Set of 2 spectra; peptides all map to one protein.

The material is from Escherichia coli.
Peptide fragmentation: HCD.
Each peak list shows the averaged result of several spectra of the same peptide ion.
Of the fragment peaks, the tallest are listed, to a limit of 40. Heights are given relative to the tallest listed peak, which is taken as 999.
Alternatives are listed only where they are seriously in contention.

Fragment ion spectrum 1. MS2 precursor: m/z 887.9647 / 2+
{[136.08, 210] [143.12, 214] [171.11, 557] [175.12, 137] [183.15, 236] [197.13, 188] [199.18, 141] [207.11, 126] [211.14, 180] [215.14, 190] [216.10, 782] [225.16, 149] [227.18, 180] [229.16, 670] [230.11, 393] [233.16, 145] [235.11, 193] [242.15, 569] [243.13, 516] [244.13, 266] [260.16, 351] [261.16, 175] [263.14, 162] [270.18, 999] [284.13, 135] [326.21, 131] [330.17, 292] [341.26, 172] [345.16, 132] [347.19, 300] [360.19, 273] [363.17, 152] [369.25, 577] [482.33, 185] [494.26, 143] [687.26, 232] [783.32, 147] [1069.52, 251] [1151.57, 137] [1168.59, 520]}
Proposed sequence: AVVVIDENDNVIFSQL
Conf.: 99%
Peak assignments:
270.18  b3
216.10  internal SQ
369.25  b4
242.15  y2-H2O
171.11  b2
1168.59  b11
243.13  y2-NH3
260.16  y2
347.19  y3
330.17  y3-NH3
1069.52  b10
143.12  a2
235.11  internal FS
482.33  b5
261.16  internal IF
341.26  a4
363.17  internal FSQ
233.16  internal IF-CO
494.26  y4
1151.57  b11-NH3
345.16  internal FSQ-H2O
207.11  internal FS-CO

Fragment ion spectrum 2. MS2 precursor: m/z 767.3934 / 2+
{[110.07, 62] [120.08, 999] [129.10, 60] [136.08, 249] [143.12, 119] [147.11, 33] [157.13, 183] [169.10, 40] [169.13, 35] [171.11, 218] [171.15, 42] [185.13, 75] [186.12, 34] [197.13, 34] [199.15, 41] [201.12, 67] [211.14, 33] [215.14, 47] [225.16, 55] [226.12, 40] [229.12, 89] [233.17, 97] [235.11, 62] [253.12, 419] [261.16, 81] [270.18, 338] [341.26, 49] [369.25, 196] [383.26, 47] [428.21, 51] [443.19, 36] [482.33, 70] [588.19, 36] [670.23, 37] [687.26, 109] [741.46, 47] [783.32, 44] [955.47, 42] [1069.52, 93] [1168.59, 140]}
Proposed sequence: AVVVIDENDNVIFS
Conf.: 99%
Peak assignments:
120.08  immonium F
253.12  y2
270.18  b3
171.11  b2
369.25  b4
1168.59  b11
143.12  a2
233.17  internal IF-CO
1069.52  b10
229.12  internal ID
261.16  internal IF
482.33  b5
201.12  internal ID-CO
235.11  y2-H2O
341.26  a4
955.47  b9
171.15  internal VV-CO
199.15  internal VV
443.19  internal NDNV

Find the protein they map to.
Thiol peroxidase (tpx, P0A862).

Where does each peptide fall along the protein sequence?
AVVVIDENDNVIFS (134-147), AVVVIDENDNVIFSQL (134-149).

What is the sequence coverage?
Together they cover 16 out of 168 residues (10%).